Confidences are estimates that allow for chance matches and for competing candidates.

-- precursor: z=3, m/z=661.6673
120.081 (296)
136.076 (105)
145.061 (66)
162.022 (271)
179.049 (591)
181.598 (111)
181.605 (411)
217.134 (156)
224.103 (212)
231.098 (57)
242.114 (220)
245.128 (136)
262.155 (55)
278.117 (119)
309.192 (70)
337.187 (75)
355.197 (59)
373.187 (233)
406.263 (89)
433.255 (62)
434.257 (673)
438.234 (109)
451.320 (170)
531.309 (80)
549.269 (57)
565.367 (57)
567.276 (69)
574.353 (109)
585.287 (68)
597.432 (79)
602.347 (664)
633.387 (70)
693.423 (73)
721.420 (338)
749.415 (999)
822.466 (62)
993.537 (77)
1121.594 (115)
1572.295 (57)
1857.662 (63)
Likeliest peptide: (tmtpro)-EPAFPFQPGSITEVC(cam) (confidence 99%)
Modifications: a TMTpro tag on the N-terminus and carbamidomethylation on C15
Elemental formula: C84[13C]7H136N18[15N]2O27S
Mass error: +1.0 ppm
Intensity explained: 73%
Bonds covered: 8 of 14
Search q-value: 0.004
Protein: Galectin-1 (Lgals1, P16045)
Position in protein: 75-89
Precursor neutral mass: 1981.980 Da
Termini: one end was not made by the enzyme
Matched peaks:
* 749.42 = b4
* 434.26 = b1
* 602.35 = b3
* 179.05 = y1
* 721.42 = a4
* 120.08 = F immonium
* 373.19 = internal-PFQ
* 242.11 = internal-PGS
* 224.10 = internal-PGS-H2O
* 217.13 = internal-FP-CO
* 245.13 = internal-FP
* 278.12 = y2
* 1121.59 = b7
* 574.35 = a3
* 406.26 = a1
* 531.31 = b2
* 993.54 = b6
* 585.29 = internal-PGSITE
* 145.06 = internal-GS
* 355.20 = internal-PGSI
* 231.10 = internal-TE

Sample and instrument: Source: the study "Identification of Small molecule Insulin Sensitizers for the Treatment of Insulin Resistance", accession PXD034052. The sample is from Mus musculus. Reduction, alkylation, SP3 cleanup, trypsin/Lys-C digestion, TMTpro-16plex labelling, pooling, basic pH reverse-phase fractionation (24 fractions, 12 analysed), stage-tip desalting, LC-MS/MS on Orbitrap Eclipse. Experimental condition: multiplex: pooled TMTpro-16plex channels of mixed experimental conditions. Digestion protease: trypsin. How were the spectra acquired? On Orbitrap Eclipse, using HCD.